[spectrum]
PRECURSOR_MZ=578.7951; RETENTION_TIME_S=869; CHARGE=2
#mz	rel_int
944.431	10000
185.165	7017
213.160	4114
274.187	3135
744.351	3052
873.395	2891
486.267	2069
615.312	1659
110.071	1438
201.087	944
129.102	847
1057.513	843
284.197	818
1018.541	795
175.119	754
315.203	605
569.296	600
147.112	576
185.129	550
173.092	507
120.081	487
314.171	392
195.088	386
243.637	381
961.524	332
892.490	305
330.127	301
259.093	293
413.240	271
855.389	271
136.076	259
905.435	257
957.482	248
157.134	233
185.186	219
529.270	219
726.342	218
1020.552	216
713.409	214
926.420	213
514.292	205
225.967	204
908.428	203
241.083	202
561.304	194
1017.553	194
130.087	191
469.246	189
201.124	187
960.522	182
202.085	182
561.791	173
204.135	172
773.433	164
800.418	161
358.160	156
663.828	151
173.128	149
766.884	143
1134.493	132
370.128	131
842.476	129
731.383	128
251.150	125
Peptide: VLAEEEPDVR (confidence 0.99)
Modified residues: none
Mass error: -1.3 ppm
Precursor neutral mass: 1155.576 Da
Residues whose order the peaks leave open: P7-D8
Peak identities:
944.431 → y8
185.165 → a2
213.160 → b2
274.187 → y2
744.351 → y6
873.395 → y7
486.267 → y4
615.312 → y5
201.087 → int(AE)
1057.513 → y9
284.197 → b3
175.119 → y1
185.129 → int(LA)
173.092 → int(AE-CO)
314.171 → int(LAE)
330.127 → int(AEE)
259.093 → int(EE)
413.240 → b4
855.389 → y7-H2O
157.134 → int(LA-CO)
726.342 → y6-H2O
926.420 → y8-H2O
241.083 → int(EE-H2O)

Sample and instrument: Sample: Scophthalmus maximus. Sample conditions: material: liver lipid droplets; time: 48 hours post-injection; treatment: PBS injection (control). Peptides were generated by digestion with trypsin. Note that the data were acquired on Q Exactive HF with HCD fragmentation.